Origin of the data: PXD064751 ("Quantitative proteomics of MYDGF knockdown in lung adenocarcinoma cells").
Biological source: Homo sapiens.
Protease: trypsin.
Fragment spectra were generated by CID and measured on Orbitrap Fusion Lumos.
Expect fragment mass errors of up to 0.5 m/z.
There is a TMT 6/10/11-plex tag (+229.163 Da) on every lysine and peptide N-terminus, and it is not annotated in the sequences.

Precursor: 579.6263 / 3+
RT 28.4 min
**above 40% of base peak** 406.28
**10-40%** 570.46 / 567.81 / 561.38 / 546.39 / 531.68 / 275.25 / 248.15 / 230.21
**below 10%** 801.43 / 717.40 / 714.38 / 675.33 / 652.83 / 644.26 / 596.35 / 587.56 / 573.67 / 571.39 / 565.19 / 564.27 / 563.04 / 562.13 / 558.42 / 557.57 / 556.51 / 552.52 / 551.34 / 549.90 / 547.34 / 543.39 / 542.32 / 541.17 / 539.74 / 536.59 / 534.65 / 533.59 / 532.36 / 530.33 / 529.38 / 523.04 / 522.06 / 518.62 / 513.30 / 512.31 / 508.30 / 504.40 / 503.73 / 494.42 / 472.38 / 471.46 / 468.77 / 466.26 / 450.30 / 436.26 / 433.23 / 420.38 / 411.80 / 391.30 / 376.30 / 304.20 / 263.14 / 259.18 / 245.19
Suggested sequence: LLEESNM[+15.9949]ELEER [fairly high]
Formula: C69[13C]4H122N17[15N]O28S
Monoisotopic mass: 1735.8501 Da
Precursor error: +4.0 ppm
Matched intensity: 16%
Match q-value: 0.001
Protein match: Kinesin-like protein KIF3A (KIF3A, Q9Y496)
Location: 496-507
Precursor neutral mass: 1735.857 Da
Order taken from the database: L1-E4, N6-M7, E11-R12
Interpreted peaks:
- 304.20: y2
- 433.23: y3
- 546.39: y4
- 675.33: y5
- 714.38: b4
- 801.43: b5
- 531.68: b7 2+
- 567.81: y9-H2O 2+
- 547.34: y4 iso1